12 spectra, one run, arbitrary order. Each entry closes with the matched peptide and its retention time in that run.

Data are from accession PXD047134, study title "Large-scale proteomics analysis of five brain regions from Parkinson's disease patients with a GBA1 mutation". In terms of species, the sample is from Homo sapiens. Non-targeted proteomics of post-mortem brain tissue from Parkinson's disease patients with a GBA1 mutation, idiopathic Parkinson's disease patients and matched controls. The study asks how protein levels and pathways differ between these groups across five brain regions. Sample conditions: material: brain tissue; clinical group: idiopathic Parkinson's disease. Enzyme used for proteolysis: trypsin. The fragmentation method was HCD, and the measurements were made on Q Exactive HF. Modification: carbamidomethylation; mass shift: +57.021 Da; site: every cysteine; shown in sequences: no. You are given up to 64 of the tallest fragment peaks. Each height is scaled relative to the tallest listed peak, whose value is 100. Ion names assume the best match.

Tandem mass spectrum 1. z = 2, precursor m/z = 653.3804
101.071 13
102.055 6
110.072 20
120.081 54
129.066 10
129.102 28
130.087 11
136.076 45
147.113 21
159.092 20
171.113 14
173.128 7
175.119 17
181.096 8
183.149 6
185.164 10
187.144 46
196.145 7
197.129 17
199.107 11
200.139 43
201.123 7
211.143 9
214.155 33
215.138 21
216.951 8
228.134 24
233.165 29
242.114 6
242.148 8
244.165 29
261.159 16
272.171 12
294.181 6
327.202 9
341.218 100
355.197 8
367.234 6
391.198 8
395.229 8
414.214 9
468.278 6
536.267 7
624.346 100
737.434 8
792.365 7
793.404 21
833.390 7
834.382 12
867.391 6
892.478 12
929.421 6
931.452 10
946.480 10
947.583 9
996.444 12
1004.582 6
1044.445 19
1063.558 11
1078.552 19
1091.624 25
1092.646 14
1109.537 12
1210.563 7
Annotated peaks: y6 = 624.346, a2 = 187.144, y11 = 1091.624, b2 = 215.138, y1 = 175.119, b2-H2O = 197.129, y2 = 272.171, y9 = 947.583, y7 = 737.434, internal-ISGP = 355.197, internal-SGP = 242.114, y10 = 1004.582
Likeliest peptide: TISGPLIPPASPR
Probability: 0.99
Close rivals: none
Elution time: 100.6 minutes

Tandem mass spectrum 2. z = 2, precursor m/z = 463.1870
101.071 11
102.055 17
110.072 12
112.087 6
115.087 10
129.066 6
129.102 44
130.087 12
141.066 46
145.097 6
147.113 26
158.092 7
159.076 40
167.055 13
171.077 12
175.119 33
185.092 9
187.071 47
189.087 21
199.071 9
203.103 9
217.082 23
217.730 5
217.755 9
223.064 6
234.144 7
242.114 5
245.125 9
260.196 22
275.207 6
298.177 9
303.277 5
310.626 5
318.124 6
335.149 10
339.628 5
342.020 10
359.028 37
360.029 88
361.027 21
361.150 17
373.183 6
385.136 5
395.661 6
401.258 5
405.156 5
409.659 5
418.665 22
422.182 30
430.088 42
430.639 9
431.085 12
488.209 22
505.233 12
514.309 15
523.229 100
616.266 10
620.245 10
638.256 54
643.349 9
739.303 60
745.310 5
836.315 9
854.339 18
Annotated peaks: y4 = 523.229, y6 = 739.303, y5 = 638.256, b2 = 187.071, a2 = 159.076, y1 = 175.119, y3 = 422.182, internal-DT = 217.082, y7-H2O++ = 418.665, internal-TS = 189.087, y6-H2O++ = 361.150, internal-TS-H2O = 171.077, y2 = 335.149, y5-H2O = 620.245, y7-H2O = 836.315, internal-DT-H2O = 199.071, y1-NH3 = 158.092, R-NH3 immonium = 112.087, y2-NH3 = 318.124, y5-H2O++ = 310.626, b4-H2O = 385.136, y3-NH3 = 405.156
Likeliest peptide: ADTDTSCR
Probability: 0.99
Close rivals: none
Elution time: 13.4 minutes

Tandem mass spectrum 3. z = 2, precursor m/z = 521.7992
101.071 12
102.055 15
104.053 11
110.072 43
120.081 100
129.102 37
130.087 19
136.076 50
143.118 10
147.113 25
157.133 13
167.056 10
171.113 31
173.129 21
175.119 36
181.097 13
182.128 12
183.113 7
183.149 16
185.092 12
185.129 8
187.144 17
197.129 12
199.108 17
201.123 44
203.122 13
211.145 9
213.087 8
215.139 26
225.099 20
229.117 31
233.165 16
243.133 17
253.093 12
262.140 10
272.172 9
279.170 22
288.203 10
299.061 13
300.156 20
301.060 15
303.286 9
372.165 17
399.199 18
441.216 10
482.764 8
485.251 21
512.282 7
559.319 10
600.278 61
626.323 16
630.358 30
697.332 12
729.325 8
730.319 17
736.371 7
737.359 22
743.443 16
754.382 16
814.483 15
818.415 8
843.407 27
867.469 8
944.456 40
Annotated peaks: a2 = 201.123, y1 = 175.119, b2 = 229.117, y6 = 630.358, b3 = 300.156, y7 = 743.443, y8 = 814.483, E immonium = 102.055, y5 = 559.319, y2 = 288.203
Likeliest peptide: DLALAAEALR
Probability: 0.99
Close rivals: none
Elution time: 117.4 minutes

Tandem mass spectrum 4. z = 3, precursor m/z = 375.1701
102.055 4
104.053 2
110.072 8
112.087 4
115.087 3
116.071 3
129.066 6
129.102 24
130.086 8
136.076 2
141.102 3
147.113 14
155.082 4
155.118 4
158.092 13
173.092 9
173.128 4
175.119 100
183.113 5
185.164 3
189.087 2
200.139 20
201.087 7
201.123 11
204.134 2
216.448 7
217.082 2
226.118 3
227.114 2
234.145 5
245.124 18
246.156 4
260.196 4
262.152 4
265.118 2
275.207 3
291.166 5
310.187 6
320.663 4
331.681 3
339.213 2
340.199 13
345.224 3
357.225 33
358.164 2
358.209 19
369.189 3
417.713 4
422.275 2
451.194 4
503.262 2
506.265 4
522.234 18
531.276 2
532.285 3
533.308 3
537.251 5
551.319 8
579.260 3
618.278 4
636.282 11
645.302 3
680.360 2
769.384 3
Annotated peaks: y1 = 175.119, y1-NH3 = 158.092, H immonium = 110.072, a1 = 102.055, R-NH3 immonium = 112.087, y5++ = 320.663, y7++ = 417.713, y6++ = 369.189, y4 = 503.262
Likeliest peptide: ECPPHAEQR
Probability: 0.99
Close rivals: none
Elution time: 15.4 minutes

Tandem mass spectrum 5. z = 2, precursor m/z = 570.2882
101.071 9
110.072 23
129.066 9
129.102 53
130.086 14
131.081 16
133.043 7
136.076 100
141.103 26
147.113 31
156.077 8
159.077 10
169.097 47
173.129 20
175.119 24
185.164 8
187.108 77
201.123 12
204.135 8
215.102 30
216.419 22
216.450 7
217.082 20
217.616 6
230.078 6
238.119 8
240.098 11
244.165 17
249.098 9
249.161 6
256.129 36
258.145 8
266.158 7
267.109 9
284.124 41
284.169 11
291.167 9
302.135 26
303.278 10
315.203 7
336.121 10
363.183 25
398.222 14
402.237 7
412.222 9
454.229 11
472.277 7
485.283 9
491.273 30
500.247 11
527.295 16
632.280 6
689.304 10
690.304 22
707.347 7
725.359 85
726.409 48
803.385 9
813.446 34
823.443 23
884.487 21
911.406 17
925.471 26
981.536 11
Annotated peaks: y6 = 725.359, a2 = 187.108, y1-H2O = 129.102, b3-H2O = 284.124, y1 = 147.113, b2 = 215.102, y8 = 925.471, b3 = 302.135, y6++ = 363.183, H immonium = 110.072, y1-NH3 = 130.086, y4 = 500.247, y2 = 284.169, Q immonium = 101.071, y6-H2O = 707.347
Likeliest peptide: DVSLPQSEHK
Probability: 0.99
Close rivals: none
Further peaks fit a co-eluting peptide: SAPASPVQSPAK (2+), giving b2 = 159.077, b3 = 256.129, y3 = 315.203, y4 = 402.237, y8 = 813.446, y9 = 884.487, y10 = 981.536
Elution time: 36.0 minutes

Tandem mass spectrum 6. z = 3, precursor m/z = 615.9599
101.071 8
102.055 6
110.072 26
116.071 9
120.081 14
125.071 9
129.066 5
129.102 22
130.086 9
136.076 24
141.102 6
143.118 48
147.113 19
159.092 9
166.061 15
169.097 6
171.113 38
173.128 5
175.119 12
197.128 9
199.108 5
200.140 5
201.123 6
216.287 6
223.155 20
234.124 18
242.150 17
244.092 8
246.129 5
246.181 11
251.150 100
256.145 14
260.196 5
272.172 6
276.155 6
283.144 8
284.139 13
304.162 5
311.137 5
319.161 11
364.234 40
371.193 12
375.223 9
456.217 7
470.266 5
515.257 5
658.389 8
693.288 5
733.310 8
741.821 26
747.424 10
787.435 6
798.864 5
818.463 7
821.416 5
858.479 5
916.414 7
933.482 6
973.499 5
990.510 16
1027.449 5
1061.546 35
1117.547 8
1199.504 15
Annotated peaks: b2 = 251.150, b3 = 364.234, y13++ = 741.821, H immonium = 110.072, y1-H2O = 129.102, a2 = 223.155, y1 = 147.113, y11 = 1199.504, y3 = 319.161, y1-NH3 = 130.086, W immonium = 159.092, y13-NH3++ = 733.310, Q immonium = 101.071, y4 = 456.217, y12++ = 693.288, y9 = 1027.449
Likeliest peptide: LHIPWGDNSNQQHGDK
Probability: 0.99
Close rivals: none
Further peaks fit a co-eluting peptide: AVAGDASESALLK (2+), giving b2 = 171.113, b3 = 242.150, y2 = 260.196, y7 = 747.424, y8 = 818.463, y9 = 933.482, y10 = 990.510, y11 = 1061.546
Elution time: 77.6 minutes

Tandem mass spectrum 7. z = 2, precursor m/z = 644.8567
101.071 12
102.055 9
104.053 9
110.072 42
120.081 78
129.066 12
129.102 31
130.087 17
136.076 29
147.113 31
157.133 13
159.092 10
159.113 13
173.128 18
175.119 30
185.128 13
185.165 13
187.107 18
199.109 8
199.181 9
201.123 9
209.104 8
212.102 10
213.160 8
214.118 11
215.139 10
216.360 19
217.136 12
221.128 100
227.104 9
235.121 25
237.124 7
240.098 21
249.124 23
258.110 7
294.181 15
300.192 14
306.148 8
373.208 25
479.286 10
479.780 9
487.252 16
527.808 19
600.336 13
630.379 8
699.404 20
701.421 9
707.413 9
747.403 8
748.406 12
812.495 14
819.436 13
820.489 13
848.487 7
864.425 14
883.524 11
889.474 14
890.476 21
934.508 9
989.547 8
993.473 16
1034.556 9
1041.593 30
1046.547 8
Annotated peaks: F immonium = 120.081, H immonium = 110.072, y1-H2O = 129.102, y1 = 147.113, y9++ = 527.808, y1-NH3 = 130.087, y2 = 294.181, y7 = 820.489, y8++ = 479.286, y6 = 707.413
Likeliest peptide: FSPHLVNTVFK
Probability: 0.99
Close rivals: none
Elution time: 107.9 minutes

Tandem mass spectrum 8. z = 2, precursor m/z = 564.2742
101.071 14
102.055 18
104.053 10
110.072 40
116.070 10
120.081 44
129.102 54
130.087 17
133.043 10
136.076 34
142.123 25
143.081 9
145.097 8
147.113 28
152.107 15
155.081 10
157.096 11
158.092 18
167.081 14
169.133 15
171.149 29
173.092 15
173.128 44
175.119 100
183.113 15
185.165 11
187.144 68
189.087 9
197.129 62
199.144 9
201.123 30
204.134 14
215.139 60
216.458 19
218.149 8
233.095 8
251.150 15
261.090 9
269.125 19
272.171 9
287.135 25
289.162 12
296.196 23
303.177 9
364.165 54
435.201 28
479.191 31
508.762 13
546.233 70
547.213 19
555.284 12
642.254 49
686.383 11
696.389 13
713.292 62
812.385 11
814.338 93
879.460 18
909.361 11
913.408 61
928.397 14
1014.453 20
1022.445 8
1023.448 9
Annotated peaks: y7 = 814.338, a2 = 187.144, b2-H2O = 197.129, y6 = 713.292, y8 = 913.408, b2 = 215.139, y3 = 364.165, y1-H2O = 129.102, y5 = 642.254, internal-TV-CO = 173.128, Y immonium = 136.076, y4 = 479.191, internal-TV = 201.123, y1 = 147.113, b3-H2O = 296.196, y9 = 1014.453, y1-NH3 = 130.087, internal-TA = 173.092, internal-TV-H2O = 183.113, y2 = 204.134, C(cam) immonium = 133.043, internal-TA-H2O = 155.081, internal-TA-CO = 145.097
Likeliest peptide: LTVTAYDCGK
Probability: 0.99
Close rivals: none
Elution time: 59.0 minutes

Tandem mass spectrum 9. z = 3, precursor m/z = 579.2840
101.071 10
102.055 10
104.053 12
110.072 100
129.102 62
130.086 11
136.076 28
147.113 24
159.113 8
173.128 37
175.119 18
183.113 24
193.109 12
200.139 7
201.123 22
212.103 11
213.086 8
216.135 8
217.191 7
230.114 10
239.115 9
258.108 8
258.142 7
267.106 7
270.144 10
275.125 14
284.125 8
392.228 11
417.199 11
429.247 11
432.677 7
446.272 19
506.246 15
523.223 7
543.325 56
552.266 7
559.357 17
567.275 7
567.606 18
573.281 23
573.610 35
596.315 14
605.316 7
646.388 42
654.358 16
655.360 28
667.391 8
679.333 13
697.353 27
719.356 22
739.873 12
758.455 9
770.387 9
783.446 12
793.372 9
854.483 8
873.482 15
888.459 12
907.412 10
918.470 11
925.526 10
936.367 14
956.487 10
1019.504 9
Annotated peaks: H immonium = 110.072, y6 = 646.388, prec-NH3+++ = 573.610, prec-H2O+++ = 573.281, y4 = 446.272, y1 = 175.119, y5 = 559.357, b9-NH3 = 936.367, y11++ = 596.315, y7 = 783.446, y14++ = 739.873, y7++ = 392.228, y4-NH3 = 429.247, a1 = 101.071, y9 = 925.526, E immonium = 102.055, a2 = 230.114, b2 = 258.108, y8 = 854.483, b8-H2O++ = 432.677
Likeliest peptide: QESAEHEAAHSLTLGR
Probability: 0.99
Close rivals: none
Elution time: 54.5 minutes

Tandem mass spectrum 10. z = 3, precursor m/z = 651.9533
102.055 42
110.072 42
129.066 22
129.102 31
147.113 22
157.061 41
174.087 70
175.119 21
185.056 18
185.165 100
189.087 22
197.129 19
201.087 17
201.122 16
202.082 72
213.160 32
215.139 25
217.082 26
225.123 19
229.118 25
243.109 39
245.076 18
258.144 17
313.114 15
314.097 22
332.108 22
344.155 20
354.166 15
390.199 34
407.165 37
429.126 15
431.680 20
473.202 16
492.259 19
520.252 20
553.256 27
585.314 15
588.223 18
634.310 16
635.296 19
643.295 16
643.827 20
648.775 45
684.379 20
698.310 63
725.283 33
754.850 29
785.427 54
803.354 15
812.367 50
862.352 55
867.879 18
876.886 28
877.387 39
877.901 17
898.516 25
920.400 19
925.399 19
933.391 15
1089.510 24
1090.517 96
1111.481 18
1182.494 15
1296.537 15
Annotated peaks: b2 = 202.082, a2 = 174.087, y12++ = 698.310, y14++ = 812.367, y11++ = 648.775, H immonium = 110.072, E immonium = 102.055, y2 = 243.109, y15++ M+1 = 877.387, y6 = 725.283, y13++ = 754.850, y15++ = 876.886, internal-SED = 332.108, b3-NH3 = 314.097, y3 = 344.155, y16++ = 920.400, y5 = 588.223, b2-NH3 = 185.056, y15-H2O++ = 867.879, y4 = 473.202, y11 = 1296.537, b4-NH3 = 429.126, y14-H2O++ = 803.354, y10 = 1182.494, b3-H2O = 313.114
Likeliest peptide: NSEDLVNAEEKHDETHS
Probability: 0.99
Close rivals: none
Elution time: 40.5 minutes

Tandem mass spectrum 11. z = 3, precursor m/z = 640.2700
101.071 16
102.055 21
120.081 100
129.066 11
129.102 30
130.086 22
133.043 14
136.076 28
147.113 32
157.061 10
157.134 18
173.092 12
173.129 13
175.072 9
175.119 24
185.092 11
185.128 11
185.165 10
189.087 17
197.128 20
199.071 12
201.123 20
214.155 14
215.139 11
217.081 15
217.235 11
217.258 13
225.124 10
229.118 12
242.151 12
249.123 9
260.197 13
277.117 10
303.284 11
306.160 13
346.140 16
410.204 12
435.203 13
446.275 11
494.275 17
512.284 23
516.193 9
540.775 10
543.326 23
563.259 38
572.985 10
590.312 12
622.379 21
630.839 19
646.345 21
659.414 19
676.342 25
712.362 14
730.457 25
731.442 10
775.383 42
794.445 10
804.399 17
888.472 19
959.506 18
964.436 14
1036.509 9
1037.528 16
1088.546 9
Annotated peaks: F immonium = 120.081, y4 = 563.259, y5 = 676.342, y1 = 175.119, E immonium = 102.055, y6 = 804.399, a2 = 189.087, b3-H2O = 346.140, Q immonium = 101.071, b2 = 217.081, C(cam) immonium = 133.043, y7 = 964.436, y2 = 306.160, y3 = 435.203, b2-H2O = 199.071
Likeliest peptide: DTFFEEDACQLQEMR
Probability: 0.99
Close rivals: none
Elution time: 139.2 minutes

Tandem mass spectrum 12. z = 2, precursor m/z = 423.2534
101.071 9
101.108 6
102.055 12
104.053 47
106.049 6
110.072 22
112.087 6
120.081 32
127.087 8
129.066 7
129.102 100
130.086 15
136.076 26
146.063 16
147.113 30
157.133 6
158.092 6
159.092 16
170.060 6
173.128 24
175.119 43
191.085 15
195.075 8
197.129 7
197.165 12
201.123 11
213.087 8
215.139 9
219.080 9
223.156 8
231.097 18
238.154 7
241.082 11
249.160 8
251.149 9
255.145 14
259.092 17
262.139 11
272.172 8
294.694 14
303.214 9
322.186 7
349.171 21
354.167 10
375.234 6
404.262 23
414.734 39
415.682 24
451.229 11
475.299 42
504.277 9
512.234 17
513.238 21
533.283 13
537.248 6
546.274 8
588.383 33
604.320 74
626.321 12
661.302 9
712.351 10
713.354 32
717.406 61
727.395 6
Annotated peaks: y5 = 604.320, y6 = 717.406, y1 = 175.119, F immonium = 120.081, y2-NH3 = 255.145, y4 = 533.283, y2 = 272.172, y1-NH3 = 158.092, R-NH3 immonium = 112.087, a1 = 101.108
Likeliest peptide: KLANFPR
Probability: 0.99
Close rivals: none
Further peaks fit a co-eluting peptide: HIAEVSQEVTR (3+), giving b2 = 251.149, b3 = 322.186, y3 = 375.234, b4 = 451.229, y4 = 504.277
Elution time: 43.9 minutes